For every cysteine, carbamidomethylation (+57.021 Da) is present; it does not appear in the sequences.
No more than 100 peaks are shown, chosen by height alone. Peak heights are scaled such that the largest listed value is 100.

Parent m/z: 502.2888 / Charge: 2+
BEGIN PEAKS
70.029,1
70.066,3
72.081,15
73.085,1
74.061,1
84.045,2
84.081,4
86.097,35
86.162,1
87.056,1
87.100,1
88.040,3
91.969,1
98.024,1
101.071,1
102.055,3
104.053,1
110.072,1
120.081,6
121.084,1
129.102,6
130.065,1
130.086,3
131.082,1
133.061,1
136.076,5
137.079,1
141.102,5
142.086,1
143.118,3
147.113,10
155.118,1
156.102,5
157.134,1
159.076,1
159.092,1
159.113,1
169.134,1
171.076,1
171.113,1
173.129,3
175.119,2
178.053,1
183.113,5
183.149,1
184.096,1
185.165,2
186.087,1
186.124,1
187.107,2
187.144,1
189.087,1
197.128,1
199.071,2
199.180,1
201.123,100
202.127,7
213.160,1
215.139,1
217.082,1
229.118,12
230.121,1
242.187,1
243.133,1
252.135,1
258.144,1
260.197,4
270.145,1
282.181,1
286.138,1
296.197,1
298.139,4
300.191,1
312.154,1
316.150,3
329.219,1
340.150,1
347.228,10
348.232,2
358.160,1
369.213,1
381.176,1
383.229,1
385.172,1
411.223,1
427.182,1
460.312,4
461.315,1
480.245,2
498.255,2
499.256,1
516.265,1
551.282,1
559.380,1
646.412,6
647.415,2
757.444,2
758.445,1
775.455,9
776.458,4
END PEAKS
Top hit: DIESVISLK, 0.99
Elemental formula: C44H78N10O16
Theoretical neutral mass: 1002.5597 Da
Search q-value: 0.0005
Precursor neutral mass: 1002.563 Da
Fragment assignments: V immonium = 72.081, V immonium+i = 73.085, E-H2O immonium = 84.045, K-NH3 immonium = 84.081, L/I immonium = 86.097, L/I immonium+i = 87.100, a1 = 88.040, E immonium = 102.055, y1-H2O = 129.102, y1-NH3 = 130.086, y1 = 147.113, SV-CO internal = 159.113, VI-CO internal = 185.165, SV internal = 187.107, ES-CO internal = 189.087, ES-H2O internal = 199.071, a2 = 201.123, a2+i = 202.127, VI internal = 213.160, IE-CO internal = 215.139, ES internal = 217.082, b2 = 229.118, b2+i = 230.121, y2-H2O = 242.187, IE internal = 243.133, y2 = 260.197, SVI-H2O internal = 282.181, ESV-H2O internal = 298.139, SVI internal = 300.191, ESV internal = 316.150, y3-H2O = 329.219, b3-H2O = 340.150, y3 = 347.228, y3+i = 348.232, b3 = 358.160, b4-H2O = 427.182, y4 = 460.312, y4+i = 461.315, y5 = 559.380, y6 = 646.412, y6+i = 647.415, y7-H2O = 757.444, y7-H2O+i = 758.445, y7 = 775.455, y7+i = 776.458

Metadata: The digesting enzyme was trypsin. The mass spectrometer used was Q Exactive, with HCD as the fragmentation method.